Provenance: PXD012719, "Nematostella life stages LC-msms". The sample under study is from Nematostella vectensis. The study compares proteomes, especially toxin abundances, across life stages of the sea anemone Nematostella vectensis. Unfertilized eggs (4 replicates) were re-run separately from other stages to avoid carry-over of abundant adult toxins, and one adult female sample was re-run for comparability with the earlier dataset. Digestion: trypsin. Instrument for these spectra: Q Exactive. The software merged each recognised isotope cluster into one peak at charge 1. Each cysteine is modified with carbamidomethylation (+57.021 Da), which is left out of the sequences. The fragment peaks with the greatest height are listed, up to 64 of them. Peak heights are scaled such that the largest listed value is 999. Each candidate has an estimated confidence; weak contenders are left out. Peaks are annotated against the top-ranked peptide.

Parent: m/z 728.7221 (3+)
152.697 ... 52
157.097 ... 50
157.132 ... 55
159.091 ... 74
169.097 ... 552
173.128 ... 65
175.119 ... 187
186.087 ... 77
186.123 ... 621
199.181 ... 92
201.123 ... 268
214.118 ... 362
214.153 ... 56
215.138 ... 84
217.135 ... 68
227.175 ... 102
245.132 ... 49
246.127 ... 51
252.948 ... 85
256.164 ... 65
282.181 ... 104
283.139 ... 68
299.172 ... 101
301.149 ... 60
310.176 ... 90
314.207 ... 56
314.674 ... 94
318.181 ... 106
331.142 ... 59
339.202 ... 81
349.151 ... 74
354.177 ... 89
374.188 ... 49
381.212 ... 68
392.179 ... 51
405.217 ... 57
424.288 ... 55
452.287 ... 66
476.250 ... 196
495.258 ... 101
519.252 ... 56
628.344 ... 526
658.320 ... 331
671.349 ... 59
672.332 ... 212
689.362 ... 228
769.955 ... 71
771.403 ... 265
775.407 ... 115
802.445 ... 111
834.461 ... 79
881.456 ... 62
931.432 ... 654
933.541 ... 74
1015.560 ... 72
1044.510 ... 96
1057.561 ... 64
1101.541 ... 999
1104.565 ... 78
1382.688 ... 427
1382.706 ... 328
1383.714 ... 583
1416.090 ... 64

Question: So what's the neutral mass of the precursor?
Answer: Computed: 2183.144 Da. Method: (m/z − 1.00728) × 3.

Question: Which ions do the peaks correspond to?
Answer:
y2 +YK	310.176
y3 +A	381.212
y4 +N	495.258
y5 +Y	658.320
y6 +I	771.403
y7 +C	931.432
y8 +I	1044.510
y9 +G	1101.541
y12 +PAI	1382.706
b2 +NV	214.118
b3 +S	301.149
b5 +AF	519.252
b7 +VA	689.362
b8 +I	802.445
y14-NH3++	775.407
b3-H2O	283.139
b4-H2O	354.177
b7-H2O	671.349
b7-NH3	672.332
a2	186.123
int(PA)	169.097
int(NA)	186.087
int(AIP)	282.181
int(AFV)	318.181
int(GIC)	331.142
int(PAIG)	339.202
int(YNA)	349.151
int(PAIGI)	452.287

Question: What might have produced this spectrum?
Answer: NVSAFVAIPAIGICIYNAYK
Probability correct: 0.99
Runners-up: -